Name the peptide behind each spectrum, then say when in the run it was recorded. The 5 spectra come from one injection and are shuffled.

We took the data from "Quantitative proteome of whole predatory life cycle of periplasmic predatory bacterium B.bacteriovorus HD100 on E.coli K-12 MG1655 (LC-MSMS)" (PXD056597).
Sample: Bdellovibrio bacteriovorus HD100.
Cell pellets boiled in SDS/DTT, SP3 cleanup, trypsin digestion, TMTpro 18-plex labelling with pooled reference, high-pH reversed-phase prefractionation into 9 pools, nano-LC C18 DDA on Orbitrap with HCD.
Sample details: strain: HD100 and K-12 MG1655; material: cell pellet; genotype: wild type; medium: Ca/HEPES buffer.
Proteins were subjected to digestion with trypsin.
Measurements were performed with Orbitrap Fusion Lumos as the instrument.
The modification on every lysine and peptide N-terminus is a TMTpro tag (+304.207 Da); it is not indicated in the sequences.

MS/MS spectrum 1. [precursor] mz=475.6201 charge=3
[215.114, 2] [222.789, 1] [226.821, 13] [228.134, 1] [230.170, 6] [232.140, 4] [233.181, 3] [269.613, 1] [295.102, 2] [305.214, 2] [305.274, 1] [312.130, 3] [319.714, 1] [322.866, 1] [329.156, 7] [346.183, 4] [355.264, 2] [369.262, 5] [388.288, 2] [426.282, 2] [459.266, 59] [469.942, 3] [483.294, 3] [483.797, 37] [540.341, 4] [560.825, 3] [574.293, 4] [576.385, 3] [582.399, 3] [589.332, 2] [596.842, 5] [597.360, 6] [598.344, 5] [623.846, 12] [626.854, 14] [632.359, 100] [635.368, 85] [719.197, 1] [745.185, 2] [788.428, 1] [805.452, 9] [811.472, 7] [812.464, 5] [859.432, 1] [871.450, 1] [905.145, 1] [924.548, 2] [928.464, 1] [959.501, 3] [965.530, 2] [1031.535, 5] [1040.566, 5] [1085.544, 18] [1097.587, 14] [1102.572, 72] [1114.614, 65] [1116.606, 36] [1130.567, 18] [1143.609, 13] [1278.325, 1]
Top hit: KNDINGR 0.99
Peaks accounted for: 232.140 (y2); 346.183 (y3); 459.266 (y4); 574.293 (y5); 369.262 (b1(2+)); 426.282 (b2(2+)); 483.797 (b3(2+)); 540.341 (b4(2+)); 597.360 (b5(2+)); 215.114 (y2-NH3); 329.156 (y3-NH3); 469.942 (prec-NH3(3+)); 305.214 (cleaved tag)
Eluted at 32.1 min

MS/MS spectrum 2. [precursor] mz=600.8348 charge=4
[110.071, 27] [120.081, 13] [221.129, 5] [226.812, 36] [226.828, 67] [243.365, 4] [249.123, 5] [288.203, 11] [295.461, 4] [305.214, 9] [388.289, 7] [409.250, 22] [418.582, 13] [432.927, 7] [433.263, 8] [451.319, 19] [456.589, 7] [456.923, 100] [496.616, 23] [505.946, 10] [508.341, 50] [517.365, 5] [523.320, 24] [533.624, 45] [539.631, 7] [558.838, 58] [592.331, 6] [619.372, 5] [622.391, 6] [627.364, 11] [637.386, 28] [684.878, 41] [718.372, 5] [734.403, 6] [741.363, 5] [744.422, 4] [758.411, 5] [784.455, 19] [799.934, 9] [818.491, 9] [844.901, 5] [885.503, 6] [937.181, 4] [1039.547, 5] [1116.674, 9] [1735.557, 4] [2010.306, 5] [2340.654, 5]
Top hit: IRQTIEAHDFTFEGK 0.99
Peaks accounted for: 451.319 (y1); 508.341 (y2); 637.386 (y3); 784.455 (y4); 885.503 (y5); 523.320 (b6(2+)); 1116.674 (b7); 558.838 (b7(2+)); 627.364 (b8(2+)); 418.582 (b8(3+)); 684.878 (b9(2+)); 456.923 (b9(3+)); 758.411 (b10(2+)); 505.946 (b10(3+)); 539.631 (b11(3+)); 619.372 (y3-H2O); 799.934 (b11-H2O(2+)); 221.129 (internal-FT-CO); 249.123 (internal-FT); 110.071 (imm(H)); 120.081 (imm(F)); 305.214 (cleaved tag)
Eluted at 64.4 min

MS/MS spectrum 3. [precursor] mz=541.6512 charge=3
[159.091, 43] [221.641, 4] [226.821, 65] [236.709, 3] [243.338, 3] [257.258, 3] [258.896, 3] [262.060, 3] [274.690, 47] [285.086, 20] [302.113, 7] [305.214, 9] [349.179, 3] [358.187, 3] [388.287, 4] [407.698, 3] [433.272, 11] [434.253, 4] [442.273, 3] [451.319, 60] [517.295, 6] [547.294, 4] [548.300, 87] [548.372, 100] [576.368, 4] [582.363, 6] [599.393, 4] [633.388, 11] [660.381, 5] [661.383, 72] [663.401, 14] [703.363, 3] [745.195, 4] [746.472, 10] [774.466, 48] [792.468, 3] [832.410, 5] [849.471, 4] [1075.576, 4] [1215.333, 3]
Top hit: QDLLWDPK 0.95
Peaks accounted for: 451.319 (y1); 548.372 (y2); 274.690 (y2(2+)); 663.401 (y3); 849.471 (y4); 433.272 (b1); 548.300 (b2); 661.383 (b3); 774.466 (b4); 1075.576 (b6); 633.388 (a3); 746.472 (a4); 302.113 (internal-WD); 159.091 (imm(W)); 305.214 (cleaved tag)
Eluted at 75.3 min

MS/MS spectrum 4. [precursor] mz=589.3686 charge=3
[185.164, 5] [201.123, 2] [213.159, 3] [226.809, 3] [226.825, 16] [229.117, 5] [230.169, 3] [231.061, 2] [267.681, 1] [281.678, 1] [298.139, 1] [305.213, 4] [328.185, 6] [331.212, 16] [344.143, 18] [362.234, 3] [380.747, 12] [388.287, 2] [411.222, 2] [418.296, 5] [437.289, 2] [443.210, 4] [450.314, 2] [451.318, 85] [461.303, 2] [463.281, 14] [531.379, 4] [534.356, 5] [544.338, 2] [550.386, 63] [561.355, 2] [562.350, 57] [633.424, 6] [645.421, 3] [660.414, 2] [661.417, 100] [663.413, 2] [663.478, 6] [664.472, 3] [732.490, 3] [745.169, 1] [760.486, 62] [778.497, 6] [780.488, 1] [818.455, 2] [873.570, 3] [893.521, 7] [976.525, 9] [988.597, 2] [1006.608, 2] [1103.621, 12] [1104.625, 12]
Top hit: GTVVVIDDLVK 0.99
Peaks accounted for: 451.318 (y1); 550.386 (y2); 778.497 (y4); 893.521 (y5); 1006.608 (y6); 362.234 (b1); 463.281 (b2); 562.350 (b3); 661.417 (b4); 760.486 (b5); 873.570 (b6); 988.597 (b7); 1103.621 (b8); 380.747 (y4-H2O(2+)); 544.338 (b3-H2O); 534.356 (a3); 633.424 (a4); 732.490 (a5); 185.164 (internal-VI-CO); 201.123 (internal-TV); 213.159 (internal-VI); 229.117 (internal-ID); 231.061 (internal-DD); 328.185 (internal-VID); 344.143 (internal-IDD); 443.210 (internal-VIDD); 305.213 (cleaved tag); 1104.625 (b8 M+1)
Eluted at 83.4 min

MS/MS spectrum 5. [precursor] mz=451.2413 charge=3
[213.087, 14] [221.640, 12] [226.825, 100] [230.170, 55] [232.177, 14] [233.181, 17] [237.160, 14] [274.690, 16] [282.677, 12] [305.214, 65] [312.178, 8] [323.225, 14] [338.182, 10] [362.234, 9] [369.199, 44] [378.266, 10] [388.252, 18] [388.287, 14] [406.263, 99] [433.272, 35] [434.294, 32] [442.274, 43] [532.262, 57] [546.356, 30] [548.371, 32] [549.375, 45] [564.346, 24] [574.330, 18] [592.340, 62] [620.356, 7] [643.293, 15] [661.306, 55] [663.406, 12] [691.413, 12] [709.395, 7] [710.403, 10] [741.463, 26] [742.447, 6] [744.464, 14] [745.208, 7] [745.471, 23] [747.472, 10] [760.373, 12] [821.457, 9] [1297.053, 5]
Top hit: TWVEYGHR 0.99
Peaks accounted for: 312.178 (y2); 369.199 (y3); 532.262 (y4); 661.306 (y5); 760.373 (y6); 406.263 (b1); 592.340 (b2); 691.413 (b3); 643.293 (y5-H2O); 574.330 (b2-H2O); 378.266 (a1); 564.346 (a2); 305.214 (cleaved tag)
Eluted at 48.1 min